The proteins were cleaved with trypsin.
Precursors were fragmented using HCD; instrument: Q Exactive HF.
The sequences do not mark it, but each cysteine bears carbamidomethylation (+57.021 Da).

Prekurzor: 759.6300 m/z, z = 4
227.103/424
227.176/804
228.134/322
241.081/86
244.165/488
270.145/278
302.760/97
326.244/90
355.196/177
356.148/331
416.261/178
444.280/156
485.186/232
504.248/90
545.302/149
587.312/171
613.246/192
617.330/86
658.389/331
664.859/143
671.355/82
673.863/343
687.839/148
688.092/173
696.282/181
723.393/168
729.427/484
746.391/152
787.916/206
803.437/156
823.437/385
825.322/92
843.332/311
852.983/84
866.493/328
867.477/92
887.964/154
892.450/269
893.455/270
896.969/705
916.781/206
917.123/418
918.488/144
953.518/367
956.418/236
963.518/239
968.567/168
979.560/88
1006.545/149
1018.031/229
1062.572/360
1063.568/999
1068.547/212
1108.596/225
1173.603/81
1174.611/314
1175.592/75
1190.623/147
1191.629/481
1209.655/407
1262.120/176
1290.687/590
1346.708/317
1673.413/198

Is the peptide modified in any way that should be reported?
Nope.

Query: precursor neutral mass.
The value is 3034.491 Da, the product of (m/z − 1.00728) and 4.

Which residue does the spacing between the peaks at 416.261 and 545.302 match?
The difference is 129.041, which corresponds to glutamate (E), residue mass 129.043.

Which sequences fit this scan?
SSIPEEEQTEIFAEVHTELHALELQR (confidence 99%)

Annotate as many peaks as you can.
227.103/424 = ?
227.176/804 = ?
228.134/322 = ?
241.081/86 = ?
244.165/488 = ?
270.145/278 = b3-H2O
302.760/97 = ?
326.244/90 = ?
355.196/177 = ?
356.148/331 = ?
416.261/178 = y3
444.280/156 = ?
485.186/232 = internal PEEE
504.248/90 = ?
545.302/149 = y4
587.312/171 = ?
613.246/192 = internal PEEEQ
617.330/86 = ?
658.389/331 = y5
664.859/143 = y11-H2O²⁺
671.355/82 = ?
673.863/343 = y11²⁺
687.839/148 = y23⁴⁺
688.092/173 = y23⁴⁺+i
696.282/181 = ?
723.393/168 = y12²⁺
729.427/484 = y6
746.391/152 = ?
787.916/206 = y13²⁺
803.437/156 = ?
823.437/385 = y14²⁺
825.322/92 = ?
843.332/311 = ?
852.983/84 = ?
866.493/328 = y7
867.477/92 = ?
887.964/154 = y15-H2O²⁺
892.450/269 = ?
893.455/270 = ?
896.969/705 = y15²⁺
916.781/206 = y23³⁺
917.123/418 = y23³⁺+i
918.488/144 = ?
953.518/367 = y16²⁺
956.418/236 = ?
963.518/239 = ?
968.567/168 = ?
979.560/88 = y8
1006.545/149 = ?
1018.031/229 = y17²⁺
1062.572/360 = ?
1063.568/999 = ?
1068.547/212 = y18²⁺
1108.596/225 = y9
1173.603/81 = ?
1174.611/314 = ?
1175.592/75 = ?
1190.623/147 = ?
1191.629/481 = y10-H2O
1209.655/407 = y10
1262.120/176 = ?
1290.687/590 = ?
1346.708/317 = y11
1673.413/198 = ?
Another precursor seems to contribute: LIVQGLFQIMEPK (2+), giving b2 227.18, y2 244.17, b3 326.24, y4 504.25, y5 617.33, y10 1190.62